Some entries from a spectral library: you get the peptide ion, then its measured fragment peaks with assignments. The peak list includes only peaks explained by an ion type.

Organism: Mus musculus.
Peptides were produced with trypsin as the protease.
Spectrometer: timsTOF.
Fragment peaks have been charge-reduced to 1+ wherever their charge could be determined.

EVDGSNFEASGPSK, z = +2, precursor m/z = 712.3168
[102.055]=242 a(1)
[120.081]=180 immonium F
[129.102]=999 y(1)-H2O
[130.087]=259 y(1)-NH3
[147.113]=499 y(1)
[201.124]=534 a(2)
[211.107]=145 b(2)-H2O
[229.118]=67 b(2)
[345.139]=198 internal EASG
[388.218]=131 y(4)
[475.252]=153 y(5)
[546.287]=106 y(6)
[822.401]=134 y(8)
[1080.507]=136 y(11)
[1195.517]=188 y(12)
ID confidence: 90%